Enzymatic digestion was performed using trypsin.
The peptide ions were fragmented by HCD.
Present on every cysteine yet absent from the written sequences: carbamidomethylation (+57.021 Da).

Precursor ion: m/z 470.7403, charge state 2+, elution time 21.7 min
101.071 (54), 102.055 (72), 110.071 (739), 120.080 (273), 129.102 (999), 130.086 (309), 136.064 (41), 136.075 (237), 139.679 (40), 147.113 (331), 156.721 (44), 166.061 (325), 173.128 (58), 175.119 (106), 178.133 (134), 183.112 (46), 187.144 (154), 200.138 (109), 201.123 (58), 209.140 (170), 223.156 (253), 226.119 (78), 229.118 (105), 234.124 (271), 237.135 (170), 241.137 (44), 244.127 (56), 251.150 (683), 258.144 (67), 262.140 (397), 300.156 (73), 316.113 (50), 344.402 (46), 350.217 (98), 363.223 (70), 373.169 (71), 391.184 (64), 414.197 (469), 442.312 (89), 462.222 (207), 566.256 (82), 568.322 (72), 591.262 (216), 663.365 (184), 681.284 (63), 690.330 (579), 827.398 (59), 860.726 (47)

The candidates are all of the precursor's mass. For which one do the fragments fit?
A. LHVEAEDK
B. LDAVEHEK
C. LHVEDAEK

The answer is A, LHVEAEDK.

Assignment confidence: 0.99
Matched peaks: 102.055 is immonium E | 110.071 is immonium H | 129.102 is y1-18 | 130.086 is y1-17 | 147.113 is y1 | 201.123 is internal-VE-28 | 209.140 is internal-HV-28 | 223.156 is a2 | 229.118 is internal-VE | 237.135 is internal-HV | 244.127 is y2-18 | 251.150 is b2 | 262.140 is y2 | 300.156 is internal-VEA | 316.113 is internal-AED | 350.217 is b3 | 373.169 is y3-18 | 391.184 is y3 | 414.197 is y7(2+) | 462.222 is y4 | 591.262 is y5 | 690.330 is y6 | 827.398 is y7